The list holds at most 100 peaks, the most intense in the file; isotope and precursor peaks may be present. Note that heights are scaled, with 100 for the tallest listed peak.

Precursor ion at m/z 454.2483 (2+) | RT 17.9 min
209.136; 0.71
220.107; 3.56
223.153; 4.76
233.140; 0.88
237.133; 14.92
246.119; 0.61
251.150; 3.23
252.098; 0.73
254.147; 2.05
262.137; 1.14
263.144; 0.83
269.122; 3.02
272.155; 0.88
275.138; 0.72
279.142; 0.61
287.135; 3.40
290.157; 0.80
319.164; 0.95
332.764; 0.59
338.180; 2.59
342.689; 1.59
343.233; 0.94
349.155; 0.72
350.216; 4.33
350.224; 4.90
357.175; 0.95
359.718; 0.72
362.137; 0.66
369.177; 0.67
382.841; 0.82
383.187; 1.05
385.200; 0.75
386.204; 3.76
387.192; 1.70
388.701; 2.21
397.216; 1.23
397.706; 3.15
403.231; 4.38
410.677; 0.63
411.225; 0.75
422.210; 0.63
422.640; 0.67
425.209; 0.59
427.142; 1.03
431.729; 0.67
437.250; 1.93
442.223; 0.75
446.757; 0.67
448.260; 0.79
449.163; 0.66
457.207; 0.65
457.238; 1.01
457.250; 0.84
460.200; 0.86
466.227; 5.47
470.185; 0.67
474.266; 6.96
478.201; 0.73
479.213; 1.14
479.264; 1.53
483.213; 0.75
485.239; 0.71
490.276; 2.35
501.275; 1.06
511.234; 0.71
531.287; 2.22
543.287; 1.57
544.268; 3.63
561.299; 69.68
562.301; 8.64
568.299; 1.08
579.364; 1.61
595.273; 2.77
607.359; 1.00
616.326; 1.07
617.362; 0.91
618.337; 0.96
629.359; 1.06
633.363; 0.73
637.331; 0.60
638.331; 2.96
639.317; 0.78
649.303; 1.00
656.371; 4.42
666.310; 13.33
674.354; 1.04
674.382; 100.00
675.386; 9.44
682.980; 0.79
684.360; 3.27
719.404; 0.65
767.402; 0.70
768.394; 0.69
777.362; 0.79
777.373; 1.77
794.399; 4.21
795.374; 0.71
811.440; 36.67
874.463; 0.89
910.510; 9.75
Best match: LKAEFGDK
Certainty: 90%
Chemical formula: C41H66N10O13 | Calculated mass: 906.4811 Da | Precursor mass error: +1.1 ppm | Explained intensity: 9% | Bond coverage: 6 of 7 | Protein match: Esterase lipase family protein (CCNA_00037, A0A0H3C2K6) | Organism: Caulobacter vibrioides | Measured neutral mass: 906.482 Da
Peak identities: 262.137: y2, 319.164: y3, 388.701: y7-H2O^2, 397.706: y7^2, 466.227: y4, 595.273: y5, 666.310: y6, 777.373: y7-NH3, 794.399: y7

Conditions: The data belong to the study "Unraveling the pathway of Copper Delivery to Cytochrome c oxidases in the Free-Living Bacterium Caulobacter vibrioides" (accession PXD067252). The material is from Caulobacter vibrioides NA1000. The sample: strain: NA1000; material: whole cells. Proteins were proteolysed with trypsin. Mass spectrometer: timsTOF Pro.